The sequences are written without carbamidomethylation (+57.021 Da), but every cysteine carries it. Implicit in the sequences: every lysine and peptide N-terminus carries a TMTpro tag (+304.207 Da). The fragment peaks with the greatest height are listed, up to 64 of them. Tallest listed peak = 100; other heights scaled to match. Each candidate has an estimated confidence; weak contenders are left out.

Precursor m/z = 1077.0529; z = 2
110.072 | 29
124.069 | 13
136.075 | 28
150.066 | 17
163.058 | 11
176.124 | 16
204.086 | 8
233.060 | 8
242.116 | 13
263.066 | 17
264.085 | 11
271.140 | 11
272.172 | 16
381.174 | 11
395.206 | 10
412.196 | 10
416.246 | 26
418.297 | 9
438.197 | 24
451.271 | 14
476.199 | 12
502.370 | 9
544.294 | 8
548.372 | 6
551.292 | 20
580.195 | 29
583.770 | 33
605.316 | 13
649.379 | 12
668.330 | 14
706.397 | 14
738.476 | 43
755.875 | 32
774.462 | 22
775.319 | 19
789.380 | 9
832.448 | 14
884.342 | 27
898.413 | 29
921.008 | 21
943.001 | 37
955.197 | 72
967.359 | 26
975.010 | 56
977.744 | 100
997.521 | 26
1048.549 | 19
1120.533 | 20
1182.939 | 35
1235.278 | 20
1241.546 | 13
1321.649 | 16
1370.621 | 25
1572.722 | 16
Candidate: DGQVQCLNCPEPK, probable, 90%
Mods: only the fixed ones
Chemical formula: C78[13C]14H151N21[15N]4O29S2
Explained intensity: 8%
Bonds covered: 5 of 12
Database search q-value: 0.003
Measured neutral mass: 2152.091 Da
Residues the ladder does not order: D1-Q3, V4-Q5, C6-L7, N8-C9, P10-E11, P12-K13
Marked peaks: 548.372 is y2; 774.462 is y4; 1048.549 is y6; 1321.649 is y8; 605.316 is b3; 832.448 is b5

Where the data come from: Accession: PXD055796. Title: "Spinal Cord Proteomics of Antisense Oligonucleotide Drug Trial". The biological material was derived from Homo sapiens. The proteins underwent trypsin digestion. Recorded with HCD fragmentation (instrument: Orbitrap Astral).